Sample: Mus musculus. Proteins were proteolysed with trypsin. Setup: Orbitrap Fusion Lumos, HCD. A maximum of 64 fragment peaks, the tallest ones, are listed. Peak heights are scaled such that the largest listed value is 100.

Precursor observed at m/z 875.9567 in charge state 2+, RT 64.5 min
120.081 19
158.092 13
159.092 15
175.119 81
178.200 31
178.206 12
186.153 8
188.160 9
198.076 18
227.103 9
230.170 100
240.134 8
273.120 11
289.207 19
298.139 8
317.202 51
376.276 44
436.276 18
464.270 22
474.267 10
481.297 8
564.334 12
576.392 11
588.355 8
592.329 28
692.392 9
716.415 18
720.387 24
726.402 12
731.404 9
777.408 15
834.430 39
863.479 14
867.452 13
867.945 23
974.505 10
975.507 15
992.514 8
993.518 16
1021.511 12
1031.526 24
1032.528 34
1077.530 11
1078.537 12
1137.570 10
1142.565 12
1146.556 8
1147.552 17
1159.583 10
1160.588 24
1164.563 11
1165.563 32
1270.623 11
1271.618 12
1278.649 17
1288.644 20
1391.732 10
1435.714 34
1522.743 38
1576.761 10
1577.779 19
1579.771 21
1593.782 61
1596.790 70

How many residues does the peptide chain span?
It has 14 residues.

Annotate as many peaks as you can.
{"cleaved tag": 230.170, "y1": 175.119, "b1": 317.202, "b6": 834.430, "b3": 592.329, "y10": 1031.526, "b4": 720.387, "b2": 464.270, "immonium F": 120.081, "a1": 289.207, "a2": 436.276, "immonium W": 159.092, "b5": 777.408, "y1-17": 158.092, "a3": 564.334, "y12-17 isotope": 1271.618, "y11-17": 1142.565, "b8 isotope": 1078.537, "b9": 1164.563, "y12-17": 1270.623, "b8": 1077.530, "y2-17": 273.120, "y9": 974.505, "y11": 1159.583, "y4": 474.267, "y7": 731.404, "a4": 692.392, "b9-18": 1146.556}

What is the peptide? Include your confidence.
[TMT6plex]-SFQQGGWGSLLADR
Confidence: 0.99
Other candidates: nothing close

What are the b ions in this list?
b1, b2, b3, b4, b5, b6, b8 and b9.

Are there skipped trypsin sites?
No missed sites.